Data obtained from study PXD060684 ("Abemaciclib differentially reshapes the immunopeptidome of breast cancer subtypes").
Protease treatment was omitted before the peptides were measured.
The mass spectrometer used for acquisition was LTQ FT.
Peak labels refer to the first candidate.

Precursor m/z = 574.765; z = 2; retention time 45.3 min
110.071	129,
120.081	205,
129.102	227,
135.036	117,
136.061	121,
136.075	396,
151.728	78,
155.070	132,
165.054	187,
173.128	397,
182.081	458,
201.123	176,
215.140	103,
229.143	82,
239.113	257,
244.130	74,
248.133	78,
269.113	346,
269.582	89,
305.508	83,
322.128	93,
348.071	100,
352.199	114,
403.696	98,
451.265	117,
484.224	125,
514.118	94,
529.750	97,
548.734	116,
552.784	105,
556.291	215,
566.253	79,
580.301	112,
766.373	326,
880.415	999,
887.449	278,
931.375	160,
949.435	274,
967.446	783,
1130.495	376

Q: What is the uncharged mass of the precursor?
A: In daltons, 1147.515, from (m/z − 1.00728) × 2.

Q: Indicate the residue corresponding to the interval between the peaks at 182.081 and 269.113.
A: The gap comes to 87.032. The residue that fits is serine (S), residue mass 87.032.

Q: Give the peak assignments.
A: 182.081 (y1 +Y), 269.113 (y2 +S), 201.123 (b2 +SL), 451.265 (b4 +IH), 766.373 (b7 +EGE), 880.415 (b8 +N), 967.446 (b9 +S), 484.224 (b9++), 931.375 (y8-NH3), 949.435 (b9-H2O), 173.128 (a2), 566.253 (parent-NH3++), 110.071 (imm(H)), 136.075 (imm(Y))

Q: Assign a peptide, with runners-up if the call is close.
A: SLIHEGENSY
Confidence: 0.99